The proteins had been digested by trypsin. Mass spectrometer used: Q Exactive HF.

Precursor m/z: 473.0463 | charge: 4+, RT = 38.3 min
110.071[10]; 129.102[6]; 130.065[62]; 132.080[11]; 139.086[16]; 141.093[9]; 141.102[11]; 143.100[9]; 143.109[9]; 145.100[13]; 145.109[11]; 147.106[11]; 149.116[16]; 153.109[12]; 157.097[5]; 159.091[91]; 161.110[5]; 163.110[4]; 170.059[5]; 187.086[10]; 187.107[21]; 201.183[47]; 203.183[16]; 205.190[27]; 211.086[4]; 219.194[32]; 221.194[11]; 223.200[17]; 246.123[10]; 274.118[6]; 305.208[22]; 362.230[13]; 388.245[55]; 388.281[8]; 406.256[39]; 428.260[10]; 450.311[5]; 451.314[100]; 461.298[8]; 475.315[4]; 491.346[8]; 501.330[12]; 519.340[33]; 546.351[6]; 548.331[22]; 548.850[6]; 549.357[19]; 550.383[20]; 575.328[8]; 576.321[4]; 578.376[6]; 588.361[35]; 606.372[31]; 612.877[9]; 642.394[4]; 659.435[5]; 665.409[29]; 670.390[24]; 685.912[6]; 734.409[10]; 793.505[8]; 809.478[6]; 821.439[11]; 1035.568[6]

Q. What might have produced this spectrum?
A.
  [+304.2054]-TLSWK[+304.2054]DVK[+304.2054], 0.99

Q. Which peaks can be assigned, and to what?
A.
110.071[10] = ?; 129.102[6] = ?; 130.065[62] = ?; 132.080[11] = ?; 139.086[16] = ?; 141.093[9] = ?; 141.102[11] = ?; 143.100[9] = ?; 143.109[9] = ?; 145.100[13] = ?; 145.109[11] = ?; 147.106[11] = ?; 149.116[16] = ?; 153.109[12] = ?; 157.097[5] = ?; 159.091[91] = imm W; 161.110[5] = ?; 163.110[4] = ?; 170.059[5] = ?; 187.086[10] = ?; 187.107[21] = ?; 201.183[47] = ?; 203.183[16] = ?; 205.190[27] = ?; 211.086[4] = ?; 219.194[32] = ?; 221.194[11] = ?; 223.200[17] = ?; 246.123[10] = SW-CO internal; 274.118[6] = SW internal; 305.208[22] = intact tag; 362.230[13] = ?; 388.245[55] = ?; 388.281[8] = ?; 406.256[39] = b1; 428.260[10] = ?; 450.311[5] = ?; 451.314[100] = y1; 461.298[8] = ?; 475.315[4] = ?; 491.346[8] = a2; 501.330[12] = b2-H2O; 519.340[33] = b2; 546.351[6] = ?; 548.331[22] = K[+304.2054]D internal; 548.850[6] = ?; 549.357[19] = y4^2; 550.383[20] = y2; 575.328[8] = ?; 576.321[4] = ?; 578.376[6] = a3; 588.361[35] = b3-H2O; 606.372[31] = b3; 612.877[9] = b5^2; 642.394[4] = y5^2; 659.435[5] = ?; 665.409[29] = y3; 670.390[24] = b6^2; 685.912[6] = y6^2; 734.409[10] = WK[+304.2054]D internal; 793.505[8] = ?; 809.478[6] = ?; 821.439[11] = SWK[+304.2054]D internal; 1035.568[6] = ?

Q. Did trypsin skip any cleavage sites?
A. Yes, 1: after K5.